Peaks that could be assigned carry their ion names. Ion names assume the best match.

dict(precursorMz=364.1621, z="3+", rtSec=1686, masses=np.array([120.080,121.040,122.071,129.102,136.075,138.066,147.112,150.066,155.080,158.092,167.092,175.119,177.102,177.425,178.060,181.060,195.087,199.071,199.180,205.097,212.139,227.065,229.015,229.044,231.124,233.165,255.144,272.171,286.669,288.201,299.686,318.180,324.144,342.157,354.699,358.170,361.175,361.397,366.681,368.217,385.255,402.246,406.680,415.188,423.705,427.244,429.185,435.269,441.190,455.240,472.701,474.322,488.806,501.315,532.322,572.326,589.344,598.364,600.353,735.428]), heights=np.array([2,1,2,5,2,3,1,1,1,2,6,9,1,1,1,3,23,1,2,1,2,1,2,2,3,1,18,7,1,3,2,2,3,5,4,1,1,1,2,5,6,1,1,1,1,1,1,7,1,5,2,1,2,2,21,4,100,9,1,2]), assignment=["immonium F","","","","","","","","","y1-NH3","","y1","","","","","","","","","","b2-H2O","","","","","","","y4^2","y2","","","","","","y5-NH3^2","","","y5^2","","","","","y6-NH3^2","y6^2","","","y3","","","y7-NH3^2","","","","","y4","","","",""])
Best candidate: EDNC[Carbamidomethyl]HFLR, probability 0.90
Formula: C45H67N15O15S
Matched intensity: 12%
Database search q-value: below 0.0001
Order not fixed by the main ion series: E1-D2

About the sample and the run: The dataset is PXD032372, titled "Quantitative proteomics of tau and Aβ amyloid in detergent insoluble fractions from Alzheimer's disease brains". Material from Homo sapiens was analysed. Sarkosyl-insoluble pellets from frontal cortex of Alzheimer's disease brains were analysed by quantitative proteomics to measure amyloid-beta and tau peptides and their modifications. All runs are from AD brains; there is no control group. The sample: material: frontal cortex; clinical group: Alzheimer's disease. Enzyme used for proteolysis: trypsin. Fragmentation was carried out by HCD, with Orbitrap Eclipse as the instrument.